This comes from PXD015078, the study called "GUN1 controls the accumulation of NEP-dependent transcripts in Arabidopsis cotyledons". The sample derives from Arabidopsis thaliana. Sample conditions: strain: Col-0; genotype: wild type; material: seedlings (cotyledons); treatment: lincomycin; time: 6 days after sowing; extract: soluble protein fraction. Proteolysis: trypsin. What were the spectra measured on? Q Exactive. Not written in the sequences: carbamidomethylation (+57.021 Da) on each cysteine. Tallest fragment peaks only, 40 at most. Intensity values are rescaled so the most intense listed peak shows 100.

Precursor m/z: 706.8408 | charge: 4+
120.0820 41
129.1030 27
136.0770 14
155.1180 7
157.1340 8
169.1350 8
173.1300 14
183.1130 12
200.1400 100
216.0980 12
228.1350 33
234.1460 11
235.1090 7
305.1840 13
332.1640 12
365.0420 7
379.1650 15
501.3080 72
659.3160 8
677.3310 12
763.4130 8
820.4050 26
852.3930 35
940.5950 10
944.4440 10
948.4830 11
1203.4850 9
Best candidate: NISQYAIM[+15.9949]AIGM[+15.9949]QVEDHQFDPVASK
Certainty: probable, 90%
Calculated monoisotopic mass: 2823.3208 Da
Error: +4.7 ppm
Explained intensity: 79%
Backbone bonds with an ion: 8 of 24
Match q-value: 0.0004
Stretches of unproven order: N1-I2, S3-A6, I7-M8, A9-I10, G11-Q18, F19-D20, P21-V22, S24-K25
Matched peaks: 120.0820 imm. F, 129.1030 y1-18, 136.0770 imm. Y, 200.1400 a2, 216.0980 internal-SQ, 228.1350 b2, 234.1460 y2, 235.1090 internal-YA, 305.1840 y3, 332.1640 internal-AIM[+15.9949], 379.1650 internal-SQY, 501.3080 y5, 659.3160 b6-18, 677.3310 b6, 763.4130 y7, 852.3930 y15(2+), 944.4440 y17(2+)